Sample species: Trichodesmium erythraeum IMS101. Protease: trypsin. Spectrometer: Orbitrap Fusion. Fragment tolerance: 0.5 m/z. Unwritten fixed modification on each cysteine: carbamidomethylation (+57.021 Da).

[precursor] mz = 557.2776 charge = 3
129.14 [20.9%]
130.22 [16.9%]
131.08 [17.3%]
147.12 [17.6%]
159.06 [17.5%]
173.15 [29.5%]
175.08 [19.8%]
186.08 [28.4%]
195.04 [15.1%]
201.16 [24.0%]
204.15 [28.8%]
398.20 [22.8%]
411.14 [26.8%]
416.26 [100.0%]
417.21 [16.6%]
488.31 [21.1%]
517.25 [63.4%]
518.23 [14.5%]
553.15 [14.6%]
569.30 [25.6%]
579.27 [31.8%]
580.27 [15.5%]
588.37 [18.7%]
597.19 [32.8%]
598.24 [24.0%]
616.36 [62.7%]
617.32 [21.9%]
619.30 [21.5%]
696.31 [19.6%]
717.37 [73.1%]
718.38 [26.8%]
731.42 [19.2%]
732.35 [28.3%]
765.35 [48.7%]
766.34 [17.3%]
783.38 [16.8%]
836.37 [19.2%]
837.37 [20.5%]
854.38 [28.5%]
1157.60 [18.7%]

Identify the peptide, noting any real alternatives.
GHTDWVSAVTVTPDGK
Match confidence: 99%

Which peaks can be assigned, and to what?
| m/z | ion |
|---|---|
| 129.14 | y1-H2O |
| 147.12 | y1 |
| 159.06 | Imm-W |
| 186.08 | y2-H2O |
| 195.04 | b2 |
| 204.15 | y2 |
| 398.20 | y4-H2O |
| 411.14 | b4 |
| 416.26 | y4 |
| 417.21 | y4 13C |
| 517.25 | y5 |
| 518.23 | y5 13C |
| 579.27 | b5-H2O |
| 580.27 | b5-H2O 13C |
| 597.19 | b5 |
| 616.36 | y6 |
| 617.32 | y6 13C |
| 696.31 | b6 |
| 717.37 | y7 |
| 718.38 | y7 13C |
| 765.35 | b7-H2O |
| 766.34 | b7-H2O 13C |
| 783.38 | b7 |
| 836.37 | b8-H2O |
| 854.38 | b8 |